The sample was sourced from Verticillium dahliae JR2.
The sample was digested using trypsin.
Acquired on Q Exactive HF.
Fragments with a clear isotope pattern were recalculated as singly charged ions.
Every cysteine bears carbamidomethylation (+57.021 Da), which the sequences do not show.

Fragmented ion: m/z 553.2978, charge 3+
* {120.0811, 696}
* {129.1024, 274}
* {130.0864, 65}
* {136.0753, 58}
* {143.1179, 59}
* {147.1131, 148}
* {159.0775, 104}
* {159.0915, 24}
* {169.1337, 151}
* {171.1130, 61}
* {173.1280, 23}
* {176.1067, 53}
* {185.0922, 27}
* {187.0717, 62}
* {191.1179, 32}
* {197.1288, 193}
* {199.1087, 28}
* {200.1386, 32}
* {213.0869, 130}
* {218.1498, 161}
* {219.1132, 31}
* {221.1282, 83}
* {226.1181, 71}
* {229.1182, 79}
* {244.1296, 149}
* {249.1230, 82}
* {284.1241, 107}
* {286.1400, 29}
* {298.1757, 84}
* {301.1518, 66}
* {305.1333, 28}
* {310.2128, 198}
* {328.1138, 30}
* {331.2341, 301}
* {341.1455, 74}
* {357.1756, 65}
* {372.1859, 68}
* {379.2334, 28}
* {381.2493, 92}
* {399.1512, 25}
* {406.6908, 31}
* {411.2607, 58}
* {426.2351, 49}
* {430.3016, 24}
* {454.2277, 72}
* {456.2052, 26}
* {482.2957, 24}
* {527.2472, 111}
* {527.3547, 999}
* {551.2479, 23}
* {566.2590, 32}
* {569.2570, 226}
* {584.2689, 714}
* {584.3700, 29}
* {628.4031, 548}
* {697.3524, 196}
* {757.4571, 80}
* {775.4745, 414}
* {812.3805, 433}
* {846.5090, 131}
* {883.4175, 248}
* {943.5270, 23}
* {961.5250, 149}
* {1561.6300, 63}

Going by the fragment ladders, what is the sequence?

The precursor ion at m/z 553.2978 carries charge 3+, so its neutral mass is 1656.872 Da.

In the y series, reading runs from the C-terminus and begins at water plus a proton (19.018):
y1 147.1131: +128.0953 = K
y2 218.1498: +71.0367 = A
y3 331.2341: +113.0843 = L/I
y4 430.3016: +99.0675 = V
y5 527.3547: +97.0531 = P
y6 628.4031: +101.0484 = T
y7 775.4745: +147.0714 = F
y8 846.5090: +71.0345 = A
y9 961.5250: +115.0160 = D
From the final y ion to the full peptide (MH+): 696.35 = an unassigned stretch

b-ion series, N-terminus onward, starting at 1.007 (a proton):
b2 244.1296: +243.1223 = a gap that could be D + K, or R + S
b4 456.2052: +212.0756 = a gap that could be D + P
b5 527.2472: +71.0420 = A
b6 584.2689: +57.0217 = G
b7 697.3524: +113.0835 = L/I
b8 812.3805: +115.0281 = D
b9 883.4175: +71.0370 = A

Combined: {243.1223}{212.0756}AGLDAFTPVLAK. These steps give only the mass of each gap. Any L could be I.

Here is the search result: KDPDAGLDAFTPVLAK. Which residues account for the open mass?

- KD: calculated 243.122, observed 243.1223
- PD: calculated 212.080, observed 212.0756
Peptide mass: 1656.872 Da (calculated).

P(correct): 99%
Assigned peaks: 120.0811 (imm F), 129.1024 (y1-H2O), 130.0864 (y1-NH3), 143.1179 (internal-GL-CO), 147.1131 (y1), 159.0775 (internal-DA-CO), 169.1337 (internal-PV-CO), 171.1130 (internal-GL), 185.0922 (internal-DP-CO), 187.0717 (internal-DA), 191.1179 (internal-AF-CO), 197.1288 (internal-PV), 199.1087 (internal-TP), 200.1386 (y2-H2O), 213.0869 (internal-DP), 218.1498 (y2), 219.1132 (internal-AF), 221.1282 (internal-FT-CO), 226.1181 (b2-H2O), 229.1182 (internal-LD), 244.1296 (b2), 249.1230 (internal-FT), 284.1241 (b6-NH3(2+)), 286.1400 (internal-GLD), 298.1757 (internal-TPV), 310.2128 (internal-PVL), 328.1138 (internal-DPD), 331.2341 (y3), 341.1455 (internal-PDAG), 357.1756 (internal-DAGL), 379.2334 (y7-H2O(2+)), 381.2493 (internal-PVLA), 399.1512 (internal-DPDA), 406.6908 (b8(2+)), 411.2607 (internal-TPVL), 430.3016 (y4), 454.2277 (internal-PDAGL), 456.2052 (b4), 527.2472 (b5), 527.3547 (y5), 569.2570 (internal-PDAGLD), 584.2689 (b6), 628.4031 (y6), 697.3524 (b7), 757.4571 (y7-H2O), 775.4745 (y7), 812.3805 (b8), 846.5090 (y8), 883.4175 (b9), 943.5270 (y9-H2O), 961.5250 (y9)